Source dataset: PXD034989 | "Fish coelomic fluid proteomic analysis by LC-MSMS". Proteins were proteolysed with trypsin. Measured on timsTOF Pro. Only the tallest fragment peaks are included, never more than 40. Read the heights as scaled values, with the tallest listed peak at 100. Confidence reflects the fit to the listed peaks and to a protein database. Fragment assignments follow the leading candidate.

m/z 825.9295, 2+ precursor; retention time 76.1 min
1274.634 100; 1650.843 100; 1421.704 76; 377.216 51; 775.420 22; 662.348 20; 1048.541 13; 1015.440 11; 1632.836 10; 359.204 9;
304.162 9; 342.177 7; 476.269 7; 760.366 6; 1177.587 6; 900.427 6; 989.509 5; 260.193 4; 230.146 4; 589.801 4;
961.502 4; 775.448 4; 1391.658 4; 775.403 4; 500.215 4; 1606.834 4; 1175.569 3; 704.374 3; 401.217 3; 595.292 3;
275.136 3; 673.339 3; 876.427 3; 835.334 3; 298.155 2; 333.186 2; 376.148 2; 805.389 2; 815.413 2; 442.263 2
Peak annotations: 1274.63 y10 | 1650.84 precursor | 1421.70 y11 | 377.22 b3 | 662.35 y5 | 1048.54 y8 | 359.20 b3-H2O | 476.27 y4 | 1177.59 y9 | 989.51 b8 | 260.19 y2 | 230.15 b2 | 961.50 y7 | 1391.66 b11 | 775.40 y12^2 | 500.22 int PESW | 1175.57 b9 | 401.22 int LWT | 876.43 b7
Hits:
* TKFPESWLWTDIK	confident, 99%
Mods: none; Molecular formula: C80H115N17O21; Calculated mass: 1649.8453 Da; Mass error: -0.5 ppm; Explained intensity: 79%; Bonds covered: 10 of 12; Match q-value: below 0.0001; From protein: Complement C3-like (LOC116042833, A0A8C9WYS2); Protein positions: 756-768; Order taken from the database: T10-D11, I12-K13